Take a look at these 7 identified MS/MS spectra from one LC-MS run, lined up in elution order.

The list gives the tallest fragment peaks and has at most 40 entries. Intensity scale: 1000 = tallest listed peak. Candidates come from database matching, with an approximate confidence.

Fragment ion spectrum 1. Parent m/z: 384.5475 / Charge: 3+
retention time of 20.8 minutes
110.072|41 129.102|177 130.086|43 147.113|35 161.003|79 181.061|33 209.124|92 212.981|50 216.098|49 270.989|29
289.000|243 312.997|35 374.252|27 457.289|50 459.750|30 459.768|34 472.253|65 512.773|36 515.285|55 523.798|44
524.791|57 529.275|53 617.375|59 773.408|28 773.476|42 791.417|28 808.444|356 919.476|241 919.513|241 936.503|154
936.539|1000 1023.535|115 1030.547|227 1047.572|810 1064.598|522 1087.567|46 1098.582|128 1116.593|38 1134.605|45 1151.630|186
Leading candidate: SQYRSVRQK
Estimated confidence: 99%
Explained intensity: 58% | Bonds covered: 5 of 8 | Protein: Periplakin (PPL, O60437) | Residues whose order the peaks leave open: S5-Q8
Peaks accounted for:
129.10 → y1-H2O
130.09 → y1-NH3
147.11 → y1
216.10 → b2
459.77 → y7-H2O++
523.80 → y8-H2O++
617.38 → y5
773.48 → y6
919.51 → y7-NH3
936.54 → y7
1047.57 → y8-NH3
1064.60 → y8
1151.63 → parent

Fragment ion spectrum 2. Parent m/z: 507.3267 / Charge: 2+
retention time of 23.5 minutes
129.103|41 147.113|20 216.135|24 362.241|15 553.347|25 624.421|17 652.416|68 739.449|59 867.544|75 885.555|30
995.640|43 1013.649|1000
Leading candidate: RVSPIVSKK
Estimated confidence: 99%
Explained intensity: 93% | Bonds covered: 4 of 8 | Protein: Kinesin-like protein KIF1A (KIF1A, Q12756) | Residues whose order the peaks leave open: R1-I5
Peaks accounted for:
129.10 → y1-H2O
147.11 → y1
362.24 → y3
553.35 → b5
624.42 → a6
652.42 → b6
739.45 → b7
867.54 → b8
1013.65 → parent

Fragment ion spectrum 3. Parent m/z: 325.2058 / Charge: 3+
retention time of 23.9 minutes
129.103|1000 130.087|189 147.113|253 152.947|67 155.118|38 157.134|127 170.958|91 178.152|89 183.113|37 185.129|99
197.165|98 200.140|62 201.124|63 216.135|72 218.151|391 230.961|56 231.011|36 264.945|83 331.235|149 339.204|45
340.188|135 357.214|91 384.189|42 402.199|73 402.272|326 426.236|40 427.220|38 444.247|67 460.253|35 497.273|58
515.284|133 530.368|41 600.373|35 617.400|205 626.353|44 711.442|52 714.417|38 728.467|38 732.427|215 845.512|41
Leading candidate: KLDSKAIAK
Estimated confidence: 99%
Explained intensity: 80% | Bonds covered: 8 of 8 | Protein: WD repeat and FYVE domain-containing protein 3 (WDFY3, Q8IZQ1) | Residues whose order the peaks leave open: none
Peaks accounted for:
129.10 → y1-H2O
130.09 → y1-NH3
147.11 → y1
157.13 → int(AI-CO)
185.13 → int(AI)
200.14 → y2-H2O
201.12 → y2-NH3
216.14 → int(SK)
218.15 → y2
331.24 → y3
339.20 → b3-H2O
340.19 → b3-NH3
357.21 → b3
402.20 → int(DSKA)
402.27 → y4
426.24 → b4-H2O
427.22 → b4-NH3
444.25 → b4
530.37 → y5
600.37 → y6-NH3
617.40 → y6
626.35 → b6-NH3
714.42 → y7-H2O
732.43 → y7
845.51 → y8

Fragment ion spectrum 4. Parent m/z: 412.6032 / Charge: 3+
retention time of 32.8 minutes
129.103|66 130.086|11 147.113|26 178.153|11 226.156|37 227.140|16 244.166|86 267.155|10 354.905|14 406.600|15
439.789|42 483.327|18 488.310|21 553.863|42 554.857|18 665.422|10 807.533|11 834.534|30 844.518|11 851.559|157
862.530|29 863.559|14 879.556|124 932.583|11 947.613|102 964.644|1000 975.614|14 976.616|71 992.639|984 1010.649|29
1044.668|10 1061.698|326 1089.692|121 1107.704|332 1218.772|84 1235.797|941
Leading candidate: (pyro)-QLRRKTLLPK
Estimated confidence: 90%
Explained intensity: 82% | Bonds covered: 4 of 9 | Protein: F-box only protein 11 (FBXO11, Q86XK2) | Residues whose order the peaks leave open: Q1-K5, T6-L7
Peaks accounted for:
129.10 → y1-H2O
130.09 → y1-NH3
147.11 → y1
226.16 → y2-H2O
227.14 → y2-NH3
244.17 → y2
406.60 → parent-H2O+++
488.31 → b8-NH3++
665.42 → b5
851.56 → a7
862.53 → b7-NH3
879.56 → b7
964.64 → a8
975.61 → b8-NH3
992.64 → b8
1061.70 → a9
1089.69 → b9
1235.80 → parent

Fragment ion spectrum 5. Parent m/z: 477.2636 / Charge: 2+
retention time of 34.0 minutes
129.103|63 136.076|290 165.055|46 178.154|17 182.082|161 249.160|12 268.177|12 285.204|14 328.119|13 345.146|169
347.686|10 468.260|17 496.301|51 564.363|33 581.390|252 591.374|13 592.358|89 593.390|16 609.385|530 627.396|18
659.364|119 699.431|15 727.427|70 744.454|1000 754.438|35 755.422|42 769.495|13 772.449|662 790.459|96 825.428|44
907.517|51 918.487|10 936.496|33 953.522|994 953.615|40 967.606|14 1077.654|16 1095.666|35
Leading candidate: KRGPGLYY
Estimated confidence: 99%
Explained intensity: 86% | Bonds covered: 5 of 7 | Protein: Proteasome subunit beta type-5 (PSMB5, P28074) | Residues whose order the peaks leave open: G3-G5
Peaks accounted for:
136.08 → Imm-Y
182.08 → y1
268.18 → b2-NH3
285.20 → b2
345.15 → y2
468.26 → parent-H2O++
496.30 → b5
581.39 → a6
591.37 → b6-H2O
592.36 → b6-NH3
609.39 → b6
744.45 → a7
754.44 → b7-H2O
755.42 → b7-NH3
772.45 → b7
825.43 → y7
953.52 → parent

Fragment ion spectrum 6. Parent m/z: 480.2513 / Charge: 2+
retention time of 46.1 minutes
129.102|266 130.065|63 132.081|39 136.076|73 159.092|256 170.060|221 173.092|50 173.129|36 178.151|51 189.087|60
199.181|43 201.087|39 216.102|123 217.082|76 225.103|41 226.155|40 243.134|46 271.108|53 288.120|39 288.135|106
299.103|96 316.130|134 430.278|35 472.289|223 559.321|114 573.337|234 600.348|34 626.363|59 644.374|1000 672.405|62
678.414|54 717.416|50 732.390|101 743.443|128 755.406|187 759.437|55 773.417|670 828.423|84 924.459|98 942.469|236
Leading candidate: WEATPRSI
Estimated confidence: 99%
Explained intensity: 55% | Bonds covered: 4 of 7 | Residues whose order the peaks leave open: P5-I8
Peaks accounted for:
159.09 → Imm-W
173.09 → int(AT)
201.09 → int(EA)
288.14 → a2
316.13 → b2
472.29 → y4
573.34 → y5
626.36 → y6-H2O
644.37 → y6
755.41 → y7-H2O
773.42 → y7
Apparently also in the isolation window: SEALEAARI, charge 2, m/z 480.26; its peaks: b2 217.08, b3 288.12, y4 430.28, y5 559.32, y6 672.41, y7 743.44, b8 828.42

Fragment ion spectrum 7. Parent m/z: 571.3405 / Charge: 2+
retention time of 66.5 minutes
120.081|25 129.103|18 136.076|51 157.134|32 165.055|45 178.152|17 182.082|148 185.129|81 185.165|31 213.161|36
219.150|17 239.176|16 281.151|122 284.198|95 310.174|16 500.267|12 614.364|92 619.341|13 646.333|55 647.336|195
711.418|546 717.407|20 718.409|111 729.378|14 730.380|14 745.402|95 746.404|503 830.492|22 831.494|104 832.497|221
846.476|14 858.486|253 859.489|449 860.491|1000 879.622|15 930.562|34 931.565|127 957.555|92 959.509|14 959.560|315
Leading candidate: ALVFPPLTQR
Estimated confidence: 90%
Explained intensity: 24% | Bonds covered: 4 of 9 | Protein: GPI-anchor transamidase component GPAA1 (GPAA1, O43292) | Residues whose order the peaks leave open: A1-L2, P6-R10
Peaks accounted for:
120.08 → Imm-F
157.13 → a2
185.13 → b2
284.20 → b3
614.36 → y5
711.42 → y6
858.49 → y7
957.56 → y8

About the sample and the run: Sample source (organism): Homo sapiens. HLA-I immunoprecipitation with W6/32 antibody, peptides eluted in 10% acetic acid, fractionated by RP-HPLC (odd/even pools), analysed on Ultimate 3000 RSLCnano with Fusion Lumos, C18 column, DDA, label-free. Sample conditions: strain: ECN90 beta-cell line; material: pancreatic beta cells; treatment: interferon-alpha; fraction: odd HPLC fractions pool. Sample preparation did not include digestion with a protease.